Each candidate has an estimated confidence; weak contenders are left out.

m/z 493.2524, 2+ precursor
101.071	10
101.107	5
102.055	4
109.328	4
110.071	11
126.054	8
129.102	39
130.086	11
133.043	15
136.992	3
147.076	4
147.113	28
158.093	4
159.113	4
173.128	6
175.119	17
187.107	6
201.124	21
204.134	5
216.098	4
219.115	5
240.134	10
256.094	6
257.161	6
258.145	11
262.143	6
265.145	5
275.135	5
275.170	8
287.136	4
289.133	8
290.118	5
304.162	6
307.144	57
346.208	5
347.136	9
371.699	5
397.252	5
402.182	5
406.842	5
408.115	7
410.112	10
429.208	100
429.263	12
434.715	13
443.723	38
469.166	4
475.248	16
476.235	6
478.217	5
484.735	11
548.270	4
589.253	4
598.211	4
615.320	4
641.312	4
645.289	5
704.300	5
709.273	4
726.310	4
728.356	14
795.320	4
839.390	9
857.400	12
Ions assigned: 429.208 -> y7^2+; 129.102 -> y1-H2O; 147.113 -> y1; 728.356 -> y6; 857.400 -> y7; 130.086 -> y1-NH3; 110.071 -> immonium H; 484.735 -> parent-NH3^2+; 258.145 -> b2; 240.134 -> b2-H2O; 839.390 -> b7; 397.252 -> y3; 101.107 -> a1; 726.310 -> b6; 102.055 -> immonium E; 469.166 -> internal-SEDH; 709.273 -> b6-NH3; 589.253 -> b5
Candidate peptides:
1) KESEDHLK (strong, 95%)
Mass error: +2.7 ppm; Share of listed intensity explained: 42%; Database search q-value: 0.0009; Precursor neutral mass: 984.490 Da; Stretches of unproven order: S3-D5

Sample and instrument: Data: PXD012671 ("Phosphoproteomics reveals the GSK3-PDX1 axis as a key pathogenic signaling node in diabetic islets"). Species in the dataset: Homo sapiens and Mus musculus. The study maps proteome and phosphoproteome remodeling in pancreatic islets of obese diabetic mice versus controls and in human islets chronically exposed to high glucose, to identify signaling nodes such as GSK3-PDX1 that control insulin secretion. Only one human islet run is present here. Sample details: material: pancreatic islets. Protease: trypsin. Peptides were fragmented with HCD and the spectra were recorded on Q Exactive.